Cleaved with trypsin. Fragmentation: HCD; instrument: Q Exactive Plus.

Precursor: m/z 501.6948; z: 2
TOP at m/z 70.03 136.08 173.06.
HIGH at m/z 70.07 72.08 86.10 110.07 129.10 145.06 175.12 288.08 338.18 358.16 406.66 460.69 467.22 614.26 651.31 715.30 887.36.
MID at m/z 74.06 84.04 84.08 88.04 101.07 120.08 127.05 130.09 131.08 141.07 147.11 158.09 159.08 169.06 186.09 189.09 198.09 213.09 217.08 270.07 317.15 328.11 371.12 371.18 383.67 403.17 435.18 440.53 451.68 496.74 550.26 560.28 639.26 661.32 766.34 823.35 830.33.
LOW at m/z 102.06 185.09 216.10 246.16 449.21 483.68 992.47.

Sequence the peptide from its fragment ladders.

A precursor at m/z 501.6948 with charge 2+ means a neutral mass of 1001.375 Da.

Starting from water plus a proton (19.018), the y series reads from the C-terminus:
y1 175.12: +156.10 = R
y2 338.18: +163.06 = Y
y3 467.22: +129.04 = E
y4 614.26: +147.04 = M(+15.99)
y5 715.30: +101.04 = T
y6 830.33: +115.03 = D
y7 887.36: +57.03 = G
Remainder from the last y ion to MH+: 115.02 = perhaps D

With a proton (1.007) as the starting point, the b ladder from the N-terminus reads:
b2 173.06: +172.05 = a gap that could be D + G
b3 288.08: +115.02 = D

Combined: [115.02]GDTM(ox)EYR. These steps give only the mass of each gap.

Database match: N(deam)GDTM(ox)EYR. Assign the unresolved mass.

N(deam) weighs 115.027, for the gap of 115.02.
Calculated mass 1001.376 Da; observed 1001.375 Da.

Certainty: 99%
Ions assigned: 74.06 -> T immonium | 84.04 -> E-H2O immonium | 88.04 -> a1 | 102.06 -> E immonium | 136.08 -> Y immonium | 145.06 -> a2 | 158.09 -> y1-NH3 | 173.06 -> b2 | 175.12 -> y1 | 189.09 -> DT-CO internal | 217.08 -> DT internal | 270.07 -> b3-H2O | 288.08 -> b3 | 338.18 -> y2 | 358.16 -> y5++ | 371.12 -> b4-H2O | 406.66 -> y6-H2O++ | 435.18 -> y7-H2O++ | 449.21 -> y3-H2O | 467.22 -> y3 | 550.26 -> y4-CH4SO | 614.26 -> y4 | 651.31 -> y5-CH4SO | 715.30 -> y5 | 766.34 -> y6-CH4SO | 830.33 -> y6 | 887.36 -> y7